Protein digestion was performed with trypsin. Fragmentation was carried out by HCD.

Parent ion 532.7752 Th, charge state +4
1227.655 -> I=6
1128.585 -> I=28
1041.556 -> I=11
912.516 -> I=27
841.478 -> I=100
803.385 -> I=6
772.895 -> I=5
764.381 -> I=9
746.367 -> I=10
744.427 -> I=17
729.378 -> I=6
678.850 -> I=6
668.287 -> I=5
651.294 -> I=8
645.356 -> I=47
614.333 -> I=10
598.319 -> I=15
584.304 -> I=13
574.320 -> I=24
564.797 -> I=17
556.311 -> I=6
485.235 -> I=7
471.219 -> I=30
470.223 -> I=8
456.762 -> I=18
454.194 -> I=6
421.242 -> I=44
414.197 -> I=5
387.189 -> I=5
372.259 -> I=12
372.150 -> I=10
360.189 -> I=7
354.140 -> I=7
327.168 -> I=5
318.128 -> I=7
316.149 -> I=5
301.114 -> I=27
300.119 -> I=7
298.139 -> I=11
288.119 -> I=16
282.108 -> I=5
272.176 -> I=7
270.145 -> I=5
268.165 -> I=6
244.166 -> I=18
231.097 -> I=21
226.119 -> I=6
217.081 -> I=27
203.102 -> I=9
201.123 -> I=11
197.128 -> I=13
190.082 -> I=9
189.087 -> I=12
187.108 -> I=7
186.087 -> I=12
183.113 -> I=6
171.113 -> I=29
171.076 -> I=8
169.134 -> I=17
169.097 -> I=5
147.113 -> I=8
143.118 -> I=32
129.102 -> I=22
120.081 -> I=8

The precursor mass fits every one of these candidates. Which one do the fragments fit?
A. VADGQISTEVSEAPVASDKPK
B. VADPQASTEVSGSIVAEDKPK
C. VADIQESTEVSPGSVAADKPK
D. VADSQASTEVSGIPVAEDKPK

A; VADGQISTEVSEAPVASDKPK. Compare the matched b and y ions: 21 for A, 4 for B, 4 for C and 4 for D.

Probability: 0.99
Fragment annotation:
m/z 129.102: y1-H2O
m/z 143.118: a2
m/z 147.113: y1
m/z 169.097: int AP
m/z 169.134: int PV-CO
m/z 171.076: int ST-H2O
m/z 171.113: b2
m/z 183.113: int IS-H2O
m/z 186.087: int GQ
m/z 187.108: int VS
m/z 189.087: int ST
m/z 197.128: int PV
m/z 201.123: int IS
m/z 203.102: int TE-CO
m/z 217.081: int SE
m/z 231.097: int TE
m/z 244.166: y2
m/z 268.165: int APV
m/z 288.119: int SEA
m/z 298.139: int EAP
m/z 300.119: int STE-H2O
m/z 301.114: int DGQ
m/z 316.149: int EVS
m/z 318.128: int STE
m/z 372.150: int ADGQ
m/z 372.259: y3
m/z 387.189: int VSEA
m/z 414.197: int DGQI
m/z 421.242: y8^2
m/z 454.194: b5-NH3
m/z 456.762: y9^2
m/z 470.223: int PVASD
m/z 471.219: b5
m/z 556.311: y5-H2O
m/z 564.797: y11^2
m/z 574.320: y5
m/z 584.304: b6
m/z 598.319: int PVASDK
m/z 614.333: y12^2
m/z 645.356: y6
m/z 678.850: y13^2
m/z 729.378: y14^2
m/z 744.427: y7
m/z 764.381: y15-NH3^2
m/z 772.895: y15^2
m/z 841.478: y8
m/z 912.516: y9
m/z 1041.556: y10
m/z 1128.585: y11
m/z 1227.655: y12